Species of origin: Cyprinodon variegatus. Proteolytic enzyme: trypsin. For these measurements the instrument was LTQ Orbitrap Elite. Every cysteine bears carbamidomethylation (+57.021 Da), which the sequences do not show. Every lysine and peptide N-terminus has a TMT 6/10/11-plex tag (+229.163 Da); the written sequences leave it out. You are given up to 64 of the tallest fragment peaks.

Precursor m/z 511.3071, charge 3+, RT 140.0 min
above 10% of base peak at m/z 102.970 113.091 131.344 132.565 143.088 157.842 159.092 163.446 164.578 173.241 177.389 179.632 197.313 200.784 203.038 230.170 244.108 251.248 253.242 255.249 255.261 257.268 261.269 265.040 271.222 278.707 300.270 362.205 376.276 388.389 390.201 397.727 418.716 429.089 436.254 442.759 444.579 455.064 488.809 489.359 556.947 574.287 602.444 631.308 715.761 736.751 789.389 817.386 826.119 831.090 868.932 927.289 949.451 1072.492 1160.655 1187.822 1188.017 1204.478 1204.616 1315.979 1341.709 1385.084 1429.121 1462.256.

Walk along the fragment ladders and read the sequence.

A neutral mass of 1530.899 Da follows from the precursor at m/z 511.3071 with charge 3+.

y series read C-terminus first; origin at water plus a proton (19.018):
y1 376.276: +357.258 = K(+229.16)
y2 489.359: +113.083 = L/I
y3 602.444: +113.085 = L/I
What is left from the last y ion to MH+: 929.46 = residues left unassigned

b-ion ladder, read starting at the N-terminus, from a single proton (1.007):
b1 390.201: +389.194 = C(+57.02) with the terminal +229.16
b3 574.287: +184.086 = a gap, perhaps P + S
b4 631.308: +57.021 = G
b5 817.386: +186.078 = W

Joining the ladders at b 817.386 and y 602.444: 113.08 = L/I

These steps get as far as C[gap 184.086]GWLLLK, leaving the gaps open. Any L could be I.

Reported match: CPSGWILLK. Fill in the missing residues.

184.086 Da is PS, whose residues add up to 184.085.
Its calculated mass is 1530.900 Da, and the precursor gives 1530.899.

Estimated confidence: high
Annotated peaks:
159.092,Imm-W
230.170,cleaved tag
362.205,a1
376.276,y1
390.201,b1
489.359,y2
574.287,b3
602.444,y3
631.308,b4
789.389,a5
817.386,b5